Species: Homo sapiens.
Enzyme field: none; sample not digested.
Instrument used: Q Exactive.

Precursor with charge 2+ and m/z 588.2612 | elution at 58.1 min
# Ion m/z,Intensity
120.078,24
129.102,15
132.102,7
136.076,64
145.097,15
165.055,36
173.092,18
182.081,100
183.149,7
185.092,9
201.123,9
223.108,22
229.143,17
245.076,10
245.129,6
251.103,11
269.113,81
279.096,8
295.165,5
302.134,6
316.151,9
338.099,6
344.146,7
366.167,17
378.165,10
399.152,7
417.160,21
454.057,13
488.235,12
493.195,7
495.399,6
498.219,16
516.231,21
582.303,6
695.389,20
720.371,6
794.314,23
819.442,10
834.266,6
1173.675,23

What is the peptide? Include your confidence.
TAEDVYDISY - 0.99

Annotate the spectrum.
182.08,y1
269.11,y2
136.08,imm. Y
794.31,b7
516.23,b5
417.16,b4
173.09,b2
498.22,b5-H2O
145.10,a2
488.24,a5
251.10,y2-H2O
378.17,internal-DVY
245.08,internal-ED
201.12,internal-IS
316.15,internal-DIS
279.10,internal-YD
399.15,b4-H2O
344.15,internal-EDV
493.20,internal-DVYD
302.13,b3

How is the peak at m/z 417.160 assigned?
Assignment for m/z 417.160: b4, i.e. the first 4 residues (TAED), charge 1+.

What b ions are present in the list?
b2, b3, b4, b5 and b7.

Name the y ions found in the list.
y1 and y2.

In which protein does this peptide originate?
RILP-like protein 2 (RILPL2, Q969X0), residues 37 to 46.